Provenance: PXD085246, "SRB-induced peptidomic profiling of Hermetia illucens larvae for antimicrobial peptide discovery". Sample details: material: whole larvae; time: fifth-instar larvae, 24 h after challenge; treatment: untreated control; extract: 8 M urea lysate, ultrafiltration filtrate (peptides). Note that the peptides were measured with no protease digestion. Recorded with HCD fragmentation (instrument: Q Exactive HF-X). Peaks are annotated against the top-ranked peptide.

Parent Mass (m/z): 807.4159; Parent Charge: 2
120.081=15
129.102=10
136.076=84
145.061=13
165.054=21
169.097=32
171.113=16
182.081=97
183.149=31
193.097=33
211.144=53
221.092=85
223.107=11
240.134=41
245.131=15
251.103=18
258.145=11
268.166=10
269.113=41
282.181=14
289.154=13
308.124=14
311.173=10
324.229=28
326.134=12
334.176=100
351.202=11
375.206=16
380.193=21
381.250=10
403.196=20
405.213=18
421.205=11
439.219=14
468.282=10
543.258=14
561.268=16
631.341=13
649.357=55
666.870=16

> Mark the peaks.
[(182.081, "y1 +Y"), (269.113, "y2 +S"), (326.134, "y3 +G"), (439.219, "y4 +L"), (649.357, "y6 +PL"), (221.092, "b2 +GY"), (334.176, "b3 +L"), (405.213, "b4 +A"), (251.103, "y2-H2O"), (308.124, "y3-H2O"), (421.205, "y4-H2O"), (631.341, "y6-H2O"), (193.097, "a2"), (145.061, "GS internal"), (169.097, "AP internal"), (171.113, "LG internal"), (183.149, "PL-CO internal"), (211.144, "PL internal"), (240.134, "APA internal"), (258.145, "LGS internal"), (282.181, "LAP internal"), (311.173, "APAA internal"), (324.229, "PLL internal"), (381.250, "PLLG internal"), (403.196, "PAAY internal"), (468.282, "PLLGS internal"), (561.268, "PAAYSA internal"), (136.076, "immonium Y")]

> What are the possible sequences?
- GYLAPAAYSAPLLGSY (prob. 0.99)

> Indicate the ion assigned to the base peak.
Ion b3 is the peak at m/z 334.176: the first 3 residues (GYL), charge 1+.

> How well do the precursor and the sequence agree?
The calculated m/z is 807.4141, so the error is +2.2 ppm.

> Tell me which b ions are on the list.
b2, b3 and b4.

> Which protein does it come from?
Cuticle protein 16.5 (HERILL_LOCUS4718, A0A7R8UIS4), residues 17 to 32.